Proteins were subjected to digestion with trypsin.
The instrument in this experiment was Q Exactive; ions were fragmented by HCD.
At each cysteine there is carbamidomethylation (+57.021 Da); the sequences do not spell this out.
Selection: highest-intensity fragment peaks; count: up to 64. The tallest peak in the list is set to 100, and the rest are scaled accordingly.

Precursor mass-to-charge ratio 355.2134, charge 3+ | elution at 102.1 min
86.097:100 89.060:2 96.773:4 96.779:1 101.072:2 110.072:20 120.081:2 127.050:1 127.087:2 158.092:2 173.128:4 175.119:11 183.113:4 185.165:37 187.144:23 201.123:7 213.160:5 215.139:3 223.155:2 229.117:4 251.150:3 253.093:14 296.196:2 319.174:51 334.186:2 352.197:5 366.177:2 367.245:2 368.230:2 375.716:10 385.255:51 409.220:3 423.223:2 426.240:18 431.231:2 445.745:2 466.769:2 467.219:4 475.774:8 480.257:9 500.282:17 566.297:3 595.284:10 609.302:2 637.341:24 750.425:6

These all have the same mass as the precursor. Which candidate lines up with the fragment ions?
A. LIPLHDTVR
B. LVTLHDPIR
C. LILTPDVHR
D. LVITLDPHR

Final answer: B, LVTLHDPIR. Tally of matched b and y ions: 2 for A, 10 for B, 2 for C and 6 for D.

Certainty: 0.99
Matched peaks: 86.097 -> Imm-L/I | 110.072 -> Imm-H | 158.092 -> y1-NH3 | 173.128 -> internal-VT-CO | 175.119 -> y1 | 183.113 -> internal-VT-H2O | 185.165 -> a2 | 187.144 -> internal-TL-CO | 201.123 -> internal-VT | 213.160 -> b2 | 215.139 -> internal-TL | 223.155 -> internal-LH-CO | 251.150 -> internal-LH | 253.093 -> internal-HD | 296.196 -> b3-H2O | 319.174 -> y5²⁺ | 334.186 -> internal-TLH-H2O | 352.197 -> internal-TLH | 366.177 -> internal-LHD | 367.245 -> y3-H2O | 368.230 -> y3-NH3 | 375.716 -> y6²⁺ | 385.255 -> y3 | 426.240 -> y7²⁺ | 466.769 -> y8-H2O²⁺ | 475.774 -> y8²⁺ | 500.282 -> y4 | 637.341 -> y5 | 750.425 -> y6